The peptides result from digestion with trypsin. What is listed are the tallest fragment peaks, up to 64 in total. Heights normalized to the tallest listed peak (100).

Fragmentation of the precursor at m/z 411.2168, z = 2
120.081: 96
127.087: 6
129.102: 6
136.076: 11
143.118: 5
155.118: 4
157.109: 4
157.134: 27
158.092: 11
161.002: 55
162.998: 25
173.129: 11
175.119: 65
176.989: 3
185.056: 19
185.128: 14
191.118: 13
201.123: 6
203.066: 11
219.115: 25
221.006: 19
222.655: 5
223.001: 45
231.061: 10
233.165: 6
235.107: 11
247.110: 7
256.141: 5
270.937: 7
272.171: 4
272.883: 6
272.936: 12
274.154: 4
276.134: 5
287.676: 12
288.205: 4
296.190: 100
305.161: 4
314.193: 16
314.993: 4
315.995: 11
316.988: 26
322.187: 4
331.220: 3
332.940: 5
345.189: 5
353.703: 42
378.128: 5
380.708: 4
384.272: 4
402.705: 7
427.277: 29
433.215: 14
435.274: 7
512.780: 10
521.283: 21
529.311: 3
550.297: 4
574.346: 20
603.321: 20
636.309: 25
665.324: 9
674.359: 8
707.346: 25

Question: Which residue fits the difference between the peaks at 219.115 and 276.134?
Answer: The match is glycine (G): gap 57.019, residue mass 57.021.

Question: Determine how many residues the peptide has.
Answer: 8 residues long.

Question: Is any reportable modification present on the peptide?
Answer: No, there is none to report.

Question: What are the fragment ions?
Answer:
y_1 175.119
y_4 433.215
y_6 603.321
y_7 674.359
b_2 219.115
b_3 276.134
y_1-18 157.109
y_1-17 158.092
a_2 191.118
parent-17^2+ 402.705
immonium F 120.081

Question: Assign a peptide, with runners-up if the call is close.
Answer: FAGISGNR
How sure: 98%

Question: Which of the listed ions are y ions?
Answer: y1, y4, y6 and y7.